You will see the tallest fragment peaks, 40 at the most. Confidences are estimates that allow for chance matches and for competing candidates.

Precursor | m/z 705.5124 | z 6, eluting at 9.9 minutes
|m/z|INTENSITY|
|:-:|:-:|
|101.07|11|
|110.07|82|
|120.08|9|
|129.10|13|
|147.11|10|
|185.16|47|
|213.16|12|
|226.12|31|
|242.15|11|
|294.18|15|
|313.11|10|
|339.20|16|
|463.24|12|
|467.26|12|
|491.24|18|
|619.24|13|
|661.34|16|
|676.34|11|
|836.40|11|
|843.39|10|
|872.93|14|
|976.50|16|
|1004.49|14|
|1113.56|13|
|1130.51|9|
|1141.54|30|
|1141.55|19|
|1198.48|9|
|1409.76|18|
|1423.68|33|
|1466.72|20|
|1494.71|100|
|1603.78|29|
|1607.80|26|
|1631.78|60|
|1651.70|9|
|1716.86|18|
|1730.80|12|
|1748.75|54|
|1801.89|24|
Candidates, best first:
1. VLGGQERPGPGPAHPGGAAHVAPQLQPPDHGDWTYEEQFK: toss-up
Neutral mass: 4227.031 Da
Fragment matches:
147.11 → y1
294.18 → y2
843.39 → y6
1130.51 → y8
1651.70 → y13
1748.75 → y14
213.16 → b2
129.10 → y1-H2O
185.16 → a2
226.12 → internal GPA
339.20 → internal PQL
467.26 → internal PQLQ
491.24 → internal PGGAAH
619.24 → internal PPDHGD
101.07 → imm Q
110.07 → imm H
120.08 → imm F

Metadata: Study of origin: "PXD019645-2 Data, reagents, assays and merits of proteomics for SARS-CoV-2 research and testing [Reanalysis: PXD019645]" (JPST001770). Proteins were proteolysed with trypsin. Which instrument? Orbitrap Fusion Lumos.